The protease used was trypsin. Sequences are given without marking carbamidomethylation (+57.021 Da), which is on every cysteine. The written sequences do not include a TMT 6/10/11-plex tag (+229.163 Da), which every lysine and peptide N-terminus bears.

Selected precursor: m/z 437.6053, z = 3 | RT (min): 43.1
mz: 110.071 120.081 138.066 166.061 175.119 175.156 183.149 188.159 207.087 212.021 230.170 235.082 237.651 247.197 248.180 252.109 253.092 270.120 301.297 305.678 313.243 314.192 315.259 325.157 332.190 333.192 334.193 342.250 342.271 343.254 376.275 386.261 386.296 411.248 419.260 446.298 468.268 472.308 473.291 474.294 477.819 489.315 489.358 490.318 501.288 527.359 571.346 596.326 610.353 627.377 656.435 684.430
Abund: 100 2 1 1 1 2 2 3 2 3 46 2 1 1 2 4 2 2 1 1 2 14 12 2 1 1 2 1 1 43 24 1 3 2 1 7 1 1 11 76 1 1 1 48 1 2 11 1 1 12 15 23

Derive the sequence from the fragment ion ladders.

The precursor at m/z 437.6053 with charge 3+ has a neutral mass of 1309.794 Da.

y series | from C-terminus | start H2O + H+ (19.018):
y1 376.275: +357.257 = K(+229.16)
y2 490.318: +114.043 = N
y3 627.377: +137.059 = H
From: last y ion; to: whole peptide (MH+); difference: 683.42 = an open gap

b fragments, read from the N-terminus, starting with one proton (1.007):
b1 343.254: +342.247 = L/I with the terminal +229.16
b2 474.294: +131.040 = M
b3 571.346: +97.052 = P
b4 684.430: +113.084 = L/I
Going from the last b ion to the whole peptide (MH+ minus water): 608.36 = an open gap

Result: LMPLHNK, 1309.795 Da (calculated). The steps do not tell L from I, so the letters chosen there are not shown by the ladders.

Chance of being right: 99%
Annotated peaks: 110.071 is immonium H, 474.294 is b2, 490.318 is y2, 230.170 is intact tag, 343.254 is b1, 376.275 is y1, 684.430 is b4, 656.435 is a4, 314.192 is y3^2, 627.377 is y3, 315.259 is a1, 571.346 is b3, 473.291 is y2-17, 446.298 is a2, 252.109 is int. HN, 411.248 is b5^2, 305.678 is y3-17^2, 468.268 is b6^2, 610.353 is y3-17, 472.308 is y2-18, 419.260 is y5^2